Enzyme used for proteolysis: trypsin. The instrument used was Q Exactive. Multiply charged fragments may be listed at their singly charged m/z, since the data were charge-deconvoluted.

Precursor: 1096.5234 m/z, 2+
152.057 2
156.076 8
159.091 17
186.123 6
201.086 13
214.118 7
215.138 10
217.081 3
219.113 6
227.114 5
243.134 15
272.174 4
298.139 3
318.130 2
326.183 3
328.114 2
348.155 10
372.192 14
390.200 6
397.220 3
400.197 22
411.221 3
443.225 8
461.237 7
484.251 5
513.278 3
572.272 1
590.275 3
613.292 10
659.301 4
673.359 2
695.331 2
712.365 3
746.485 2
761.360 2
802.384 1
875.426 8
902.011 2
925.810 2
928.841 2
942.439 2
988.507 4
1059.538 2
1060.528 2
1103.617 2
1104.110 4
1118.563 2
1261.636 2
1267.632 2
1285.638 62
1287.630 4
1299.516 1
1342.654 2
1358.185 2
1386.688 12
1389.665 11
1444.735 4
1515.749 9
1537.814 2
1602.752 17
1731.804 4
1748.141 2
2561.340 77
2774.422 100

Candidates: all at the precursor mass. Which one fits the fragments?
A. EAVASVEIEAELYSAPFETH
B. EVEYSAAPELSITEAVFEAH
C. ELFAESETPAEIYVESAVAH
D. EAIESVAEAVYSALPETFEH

C.

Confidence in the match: 0.99
Marked peaks: 156.076 y1; 201.086 int AE; 215.138 a2; 217.081 int ES; 219.113 int FA; 227.114 y2; 243.134 b2; 298.139 int PAE; 318.130 int SET; 326.183 y3; 348.155 int FAE; 372.192 b3-H2O; 390.200 b3; 397.220 y4; 411.221 int PAEI; 443.225 b4-H2O; 461.237 b4; 484.251 y5; 572.272 b5-H2O; 590.275 b5; 613.292 y6; 659.301 b6-H2O; 673.359 int PAEIYV; 712.365 y7; 875.426 y8; 988.507 y9; 1267.632 y12-H2O; 1285.638 y12; 1386.688 y13; 1602.752 y15; 1731.804 y16